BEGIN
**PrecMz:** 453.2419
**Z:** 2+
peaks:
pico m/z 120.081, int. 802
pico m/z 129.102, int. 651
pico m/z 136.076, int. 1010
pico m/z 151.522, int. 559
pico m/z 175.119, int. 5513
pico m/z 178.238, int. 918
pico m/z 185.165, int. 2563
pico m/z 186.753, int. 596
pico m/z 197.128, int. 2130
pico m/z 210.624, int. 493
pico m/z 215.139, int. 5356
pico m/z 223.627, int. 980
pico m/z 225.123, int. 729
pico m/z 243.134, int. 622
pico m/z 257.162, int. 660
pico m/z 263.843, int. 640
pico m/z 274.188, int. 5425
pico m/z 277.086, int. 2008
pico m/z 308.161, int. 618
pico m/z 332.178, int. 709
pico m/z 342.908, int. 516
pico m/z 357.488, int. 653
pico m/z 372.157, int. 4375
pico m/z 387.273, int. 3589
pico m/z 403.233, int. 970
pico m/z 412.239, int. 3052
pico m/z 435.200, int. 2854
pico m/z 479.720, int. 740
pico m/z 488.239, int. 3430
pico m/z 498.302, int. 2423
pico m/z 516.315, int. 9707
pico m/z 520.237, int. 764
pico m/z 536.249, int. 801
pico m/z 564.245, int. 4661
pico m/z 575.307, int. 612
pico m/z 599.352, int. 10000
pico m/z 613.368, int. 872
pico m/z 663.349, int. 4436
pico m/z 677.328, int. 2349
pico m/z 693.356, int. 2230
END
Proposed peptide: ELM[Oxidation]EIVR
Confidence: 50%
Other contenders: EIM[Oxidation]EIVR (50%)
Annotation for the leading candidate: y1 = 175.119 | a2 = 215.139 | b2-H2O = 225.123 | b2 = 243.134 | y2-NH3 = 257.162 | y2 = 274.188 | internal M[Oxidation]E = 277.086 | y5++ = 332.178 | b3-H2O = 372.157 | y3 = 387.273 | y4-H2O = 498.302 | y4 = 516.315 | y5-CH4SO = 599.352 | y5 = 663.349

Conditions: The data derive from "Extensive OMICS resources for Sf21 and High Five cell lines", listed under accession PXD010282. The study covers Spodoptera frugiperda and Trichoplusia ni. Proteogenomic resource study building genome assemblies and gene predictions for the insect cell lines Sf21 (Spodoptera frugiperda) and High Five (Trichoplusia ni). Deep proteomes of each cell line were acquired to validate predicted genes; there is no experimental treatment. Experimental condition: strain: High Five; material: cells; extract: tryptic peptides, high pH reversed-phase prefractionated; method: MaxQuant Andromeda peak list, HCD FTMS. Enzymatic digestion was performed using trypsin. These are deconvoluted peaks, so an ion of higher charge, the precursor included, can appear at its 1+ m/z.